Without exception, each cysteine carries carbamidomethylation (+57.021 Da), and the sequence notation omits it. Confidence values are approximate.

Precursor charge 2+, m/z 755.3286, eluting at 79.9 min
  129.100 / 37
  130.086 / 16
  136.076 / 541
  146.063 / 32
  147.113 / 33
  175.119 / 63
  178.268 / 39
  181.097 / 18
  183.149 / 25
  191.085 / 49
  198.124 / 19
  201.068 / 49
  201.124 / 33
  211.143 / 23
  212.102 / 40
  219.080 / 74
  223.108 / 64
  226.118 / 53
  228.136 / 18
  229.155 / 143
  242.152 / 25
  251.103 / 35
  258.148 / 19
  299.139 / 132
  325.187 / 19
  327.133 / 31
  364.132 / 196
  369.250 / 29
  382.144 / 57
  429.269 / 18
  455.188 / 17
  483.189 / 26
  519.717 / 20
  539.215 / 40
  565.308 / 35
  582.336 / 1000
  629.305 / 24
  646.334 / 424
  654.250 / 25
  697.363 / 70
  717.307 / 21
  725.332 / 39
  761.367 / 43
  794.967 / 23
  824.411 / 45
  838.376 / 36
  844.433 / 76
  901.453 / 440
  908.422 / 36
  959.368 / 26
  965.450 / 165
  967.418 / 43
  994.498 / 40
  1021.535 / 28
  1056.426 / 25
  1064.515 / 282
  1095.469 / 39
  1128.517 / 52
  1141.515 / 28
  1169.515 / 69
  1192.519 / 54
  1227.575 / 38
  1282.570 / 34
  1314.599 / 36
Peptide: MSYYGFDPNLM(+15.99)R
Conf.: 0.99
Modifications: oxidation on M11
Molecular formula: C67H96N16O20S2
Theoretical neutral mass: 1508.6428 Da
Precursor mass error: -0.1 ppm
Share of listed intensity explained: 70%
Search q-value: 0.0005
Protein match: Protein FAM154B (g.17427, A0A1B6FNK7)
Residues: 61-72
Precursor neutral mass: 1508.643 Da
Stretches of unproven order: M1-S2, P8-M11
Labelled peaks:
175.119: y1 +R
646.334: y5
761.367: y6 +D
908.422: y7 +F
965.450: y8 +G
1128.517: y9 +Y
219.080: b2 +MS
382.144: b3 +Y
582.336: y5-64
629.305: y5-17
697.363: y6-64
844.433: y7-64
901.453: y8-64
1064.515: y9-64
1227.575: y10-64
201.068: b2-18
364.132: b3-18
191.085: a2
325.187: PNL internal
483.189: YGFD internal
136.076: immonium Y

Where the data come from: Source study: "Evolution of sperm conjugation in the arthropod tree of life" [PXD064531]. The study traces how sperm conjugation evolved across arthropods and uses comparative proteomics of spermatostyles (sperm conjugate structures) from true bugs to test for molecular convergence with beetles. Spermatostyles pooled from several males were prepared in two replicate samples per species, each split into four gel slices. Experimental condition: organism: Cuerna striata; material: spermatostyles (pooled from several males); extract: SDS-PAGE gel slice, in-gel tryptic digest; fraction: gel slice 3. Proteins were cut into peptides with trypsin. For these measurements the instrument was Orbitrap Fusion Lumos.